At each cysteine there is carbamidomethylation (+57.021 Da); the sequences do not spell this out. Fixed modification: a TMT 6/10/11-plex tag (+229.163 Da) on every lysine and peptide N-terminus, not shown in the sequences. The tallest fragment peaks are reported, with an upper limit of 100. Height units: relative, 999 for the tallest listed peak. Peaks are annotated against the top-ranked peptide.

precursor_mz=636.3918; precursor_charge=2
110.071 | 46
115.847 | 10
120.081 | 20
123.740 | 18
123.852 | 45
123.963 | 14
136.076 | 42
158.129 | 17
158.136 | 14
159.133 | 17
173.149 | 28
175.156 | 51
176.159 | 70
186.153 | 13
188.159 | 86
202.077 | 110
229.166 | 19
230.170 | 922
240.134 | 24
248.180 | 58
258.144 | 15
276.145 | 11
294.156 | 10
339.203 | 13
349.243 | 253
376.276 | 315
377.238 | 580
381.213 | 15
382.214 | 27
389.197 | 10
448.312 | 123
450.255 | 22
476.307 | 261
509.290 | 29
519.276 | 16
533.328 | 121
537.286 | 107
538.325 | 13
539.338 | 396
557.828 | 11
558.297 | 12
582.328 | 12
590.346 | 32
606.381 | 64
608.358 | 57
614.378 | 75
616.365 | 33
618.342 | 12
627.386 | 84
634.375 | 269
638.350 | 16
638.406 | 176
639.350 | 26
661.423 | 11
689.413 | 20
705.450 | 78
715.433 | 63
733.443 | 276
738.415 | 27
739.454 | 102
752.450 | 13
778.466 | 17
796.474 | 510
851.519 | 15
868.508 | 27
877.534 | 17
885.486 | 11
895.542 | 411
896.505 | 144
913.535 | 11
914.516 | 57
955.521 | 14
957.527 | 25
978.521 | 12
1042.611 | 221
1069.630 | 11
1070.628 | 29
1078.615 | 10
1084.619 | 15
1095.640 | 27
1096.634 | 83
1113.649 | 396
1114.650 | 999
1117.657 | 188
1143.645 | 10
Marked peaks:
| m/z | ion |
|---|---|
| 376.276 | y1+ |
| 539.338 | y2+ |
| 638.406 | y3+ |
| 739.454 | y4+ |
| 796.474 | y5+ |
| 895.542 | y6+ |
| 377.238 | b1+ |
| 476.307 | b2+ |
| 533.328 | b3+ |
| 634.375 | b4+ |
| 733.443 | b5+ |
| 896.505 | b6+ |
| 778.466 | y5-H2O+ |
| 877.534 | y6-H2O+ |
| 616.365 | b4-H2O+ |
| 715.433 | b5-H2O+ |
| 349.243 | a1+ |
| 448.312 | a2+ |
| 606.381 | a4+ |
| 705.450 | a5+ |
| 868.508 | a6+ |
| 627.386 | p-H2O++ |
| 240.134 | int(VGT-H2O) |
| 258.144 | int(VGT) |
| 120.081 | F immonium |
| 136.076 | Y immonium |
| 230.170 | tag ion |
Suggested sequence: FVGTVYK
How sure: 99%
Molecular formula: C56[13C]8H100N10[15N]2O14
Precursor error: -0.0 ppm
Share of listed intensity explained: 61%
Bond coverage: 6 of 6
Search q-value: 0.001
Observed mass: 1270.769 Da
Order not shown by the fragments: none

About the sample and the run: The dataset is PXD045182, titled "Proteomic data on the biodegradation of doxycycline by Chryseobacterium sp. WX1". The biological source of the sample is Chryseobacterium sp. P567. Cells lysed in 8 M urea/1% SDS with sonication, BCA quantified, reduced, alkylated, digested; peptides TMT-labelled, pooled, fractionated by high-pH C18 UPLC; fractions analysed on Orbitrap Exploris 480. Proteins were digested with trypsin. Acquired on Orbitrap Exploris 480 with HCD.